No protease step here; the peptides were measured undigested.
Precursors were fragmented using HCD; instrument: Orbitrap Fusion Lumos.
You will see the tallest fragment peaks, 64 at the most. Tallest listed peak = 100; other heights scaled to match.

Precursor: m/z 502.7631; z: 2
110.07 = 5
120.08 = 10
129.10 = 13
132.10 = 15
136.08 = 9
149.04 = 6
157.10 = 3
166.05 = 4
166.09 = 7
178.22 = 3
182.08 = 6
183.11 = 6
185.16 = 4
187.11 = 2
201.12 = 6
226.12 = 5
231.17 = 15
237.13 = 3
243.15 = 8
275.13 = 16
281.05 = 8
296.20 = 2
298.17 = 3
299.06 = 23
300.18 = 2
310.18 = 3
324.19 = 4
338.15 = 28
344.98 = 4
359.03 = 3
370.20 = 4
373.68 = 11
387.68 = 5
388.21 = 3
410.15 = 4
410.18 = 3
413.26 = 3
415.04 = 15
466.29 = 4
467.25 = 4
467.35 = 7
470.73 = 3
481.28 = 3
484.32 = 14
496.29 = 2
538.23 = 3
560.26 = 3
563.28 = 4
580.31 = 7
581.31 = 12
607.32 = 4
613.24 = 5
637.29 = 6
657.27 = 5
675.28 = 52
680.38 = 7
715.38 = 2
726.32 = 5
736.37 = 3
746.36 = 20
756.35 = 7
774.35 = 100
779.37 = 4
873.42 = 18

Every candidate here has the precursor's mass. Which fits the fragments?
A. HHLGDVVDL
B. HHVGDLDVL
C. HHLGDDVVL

Choice C, HHLGDDVVL. b and y ions matched to peaks: 5 for A, 6 for B and 10 for C.

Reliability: 99%
Marked peaks:
- 110.07: immonium H
- 132.10: y1
- 231.17: y2
- 275.13: b2
- 338.15: b6 2+
- 370.20: b3-H2O
- 387.68: b7 2+
- 388.21: b3
- 560.26: b5
- 657.27: b6-H2O
- 675.28: b6
- 746.36: a7
- 756.35: b7-H2O
- 774.35: b7
- 873.42: b8